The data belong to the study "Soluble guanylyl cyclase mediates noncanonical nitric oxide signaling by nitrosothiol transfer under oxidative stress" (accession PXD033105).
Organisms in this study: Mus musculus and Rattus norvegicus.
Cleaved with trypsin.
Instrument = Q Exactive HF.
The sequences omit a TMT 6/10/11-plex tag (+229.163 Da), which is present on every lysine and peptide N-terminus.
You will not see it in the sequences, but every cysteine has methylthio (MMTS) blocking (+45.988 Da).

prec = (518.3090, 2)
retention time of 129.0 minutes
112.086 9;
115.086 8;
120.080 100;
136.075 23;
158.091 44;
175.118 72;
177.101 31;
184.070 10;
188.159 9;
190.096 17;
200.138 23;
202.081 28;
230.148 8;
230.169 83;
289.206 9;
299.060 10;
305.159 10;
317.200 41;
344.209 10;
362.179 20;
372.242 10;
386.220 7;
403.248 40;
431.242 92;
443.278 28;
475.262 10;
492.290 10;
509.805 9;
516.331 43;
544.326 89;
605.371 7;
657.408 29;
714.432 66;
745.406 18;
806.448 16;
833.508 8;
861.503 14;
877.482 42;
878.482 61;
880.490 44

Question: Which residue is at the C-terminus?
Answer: Arginine [R].

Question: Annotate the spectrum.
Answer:
imm(F)	120.080
b2	431.242
b3	544.326
cleaved tag	230.169
y1	175.118
b5	714.432
y1-NH3	158.091
a3	516.331
b1	317.200
a2	403.248
b4	657.408
y3-NH3	362.179
b6	861.503
y4	492.290
y2-NH3	305.159
y4-NH3	475.262
imm(R-NH3)	112.086
a1	289.206
a6	833.508
y5	605.371

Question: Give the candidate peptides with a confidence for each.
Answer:
1. SNLLGFR | probable, 95%

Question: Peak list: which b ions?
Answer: b1, b2, b3, b4, b5 and b6.

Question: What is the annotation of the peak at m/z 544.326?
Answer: The signal at m/z 544.326 corresponds to b3, namely the first 3 residues (SNL), charge 1+.

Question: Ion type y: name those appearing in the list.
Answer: y1, y4 and y5.

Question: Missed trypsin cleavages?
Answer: None.